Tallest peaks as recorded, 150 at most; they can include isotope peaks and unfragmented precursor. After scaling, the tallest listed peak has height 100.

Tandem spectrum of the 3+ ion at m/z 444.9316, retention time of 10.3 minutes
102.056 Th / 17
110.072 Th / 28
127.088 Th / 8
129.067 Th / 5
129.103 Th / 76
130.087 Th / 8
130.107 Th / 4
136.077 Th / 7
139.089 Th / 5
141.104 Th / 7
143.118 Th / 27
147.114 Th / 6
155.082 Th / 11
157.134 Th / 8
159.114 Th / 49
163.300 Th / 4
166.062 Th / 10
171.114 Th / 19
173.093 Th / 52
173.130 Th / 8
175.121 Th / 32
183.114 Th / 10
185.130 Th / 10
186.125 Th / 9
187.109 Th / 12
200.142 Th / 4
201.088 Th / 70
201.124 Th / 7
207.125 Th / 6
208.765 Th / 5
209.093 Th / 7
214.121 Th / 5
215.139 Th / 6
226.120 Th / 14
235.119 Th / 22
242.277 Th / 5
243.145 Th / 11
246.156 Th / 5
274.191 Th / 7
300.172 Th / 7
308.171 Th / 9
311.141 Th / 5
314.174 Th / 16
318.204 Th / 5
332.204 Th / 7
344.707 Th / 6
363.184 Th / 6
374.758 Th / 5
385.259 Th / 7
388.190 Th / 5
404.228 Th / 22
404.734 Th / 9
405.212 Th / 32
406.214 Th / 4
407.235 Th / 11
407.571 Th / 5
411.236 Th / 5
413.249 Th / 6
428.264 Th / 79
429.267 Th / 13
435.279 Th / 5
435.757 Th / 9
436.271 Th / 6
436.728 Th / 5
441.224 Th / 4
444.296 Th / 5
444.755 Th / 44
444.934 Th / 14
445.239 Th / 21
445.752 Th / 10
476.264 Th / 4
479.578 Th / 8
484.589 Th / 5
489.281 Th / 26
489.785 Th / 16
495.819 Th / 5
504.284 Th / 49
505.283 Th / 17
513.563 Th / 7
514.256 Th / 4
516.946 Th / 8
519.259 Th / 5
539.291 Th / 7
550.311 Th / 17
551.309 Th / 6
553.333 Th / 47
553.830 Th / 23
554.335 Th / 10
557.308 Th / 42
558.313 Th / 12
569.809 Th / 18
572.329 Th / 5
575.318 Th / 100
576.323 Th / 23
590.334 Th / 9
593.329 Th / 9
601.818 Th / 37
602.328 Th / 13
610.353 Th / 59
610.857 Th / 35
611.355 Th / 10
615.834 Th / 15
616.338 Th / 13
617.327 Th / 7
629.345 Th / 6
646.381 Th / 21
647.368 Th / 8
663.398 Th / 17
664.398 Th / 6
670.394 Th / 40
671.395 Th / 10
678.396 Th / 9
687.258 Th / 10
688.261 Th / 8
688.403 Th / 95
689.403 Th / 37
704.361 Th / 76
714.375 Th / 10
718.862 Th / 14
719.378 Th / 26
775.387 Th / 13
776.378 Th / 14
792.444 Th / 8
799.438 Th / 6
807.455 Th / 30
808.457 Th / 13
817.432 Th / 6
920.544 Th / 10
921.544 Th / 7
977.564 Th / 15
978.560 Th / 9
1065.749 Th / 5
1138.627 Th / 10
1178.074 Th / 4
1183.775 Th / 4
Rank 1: INKGLHIEPGVR
How sure: high, 99%
PTMs: none | Calculated monoisotopic mass: 1331.7674 Da | Mass error: +4.2 ppm | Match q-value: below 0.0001 | Species: Acididesulfobacillus acetoxydans | Precursor neutral mass: 1331.773 Da | Residues the ladder does not order: P9-G10
Peak labels: 175.121 is y1; 274.191 is y2; 428.264 is y4; 557.308 is y5; 670.394 is y6; 807.455 is y7; 404.228 is y7 2+; 920.544 is y8; 977.564 is y9; 489.281 is y9 2+; 553.333 is y10 2+; 610.353 is y11 2+; 407.235 is y11 3+; 413.249 is b4; 207.125 is b4 2+; 663.398 is b6; 332.204 is b6 2+; 411.236 is y4-NH3; 539.291 is y5-H2O; 646.381 is b6-NH3; 200.142 is a2; 385.259 is a4; 444.934 is precursor 3+; 300.172 is int(NKG); 436.271 is int(KGLH); 102.056 is imm. E; 110.072 is imm. H; 404.734 is y7 2+ isotope; 407.571 is y11 3+ isotope; 429.267 is y4 isotope; 489.785 is y9 2+ isotope; 553.830 is y10 2+ isotope; 554.335 is y10 2+ 2nd isotope; 558.313 is y5 isotope; 610.857 is y11 2+ isotope; 611.355 is y11 2+ 2nd isotope; 664.398 is b6 isotope; 671.395 is y6 isotope; 808.457 is y7 isotope; 921.544 is y8 isotope; 978.560 is y9 isotope

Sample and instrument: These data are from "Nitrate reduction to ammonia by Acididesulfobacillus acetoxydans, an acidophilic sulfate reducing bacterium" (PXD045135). Sample source (organism): Acididesulfobacillus acetoxydans. Experimental condition: strain: DSM 29876; material: cells; medium: anoxic basal medium with glycerol and yeast extract; time: mid-exponential phase; treatment: nitrate as electron acceptor (20 mM nitrate). Proteolysis: trypsin. MS/MS on Orbitrap Exploris 480, fragmentation by HCD.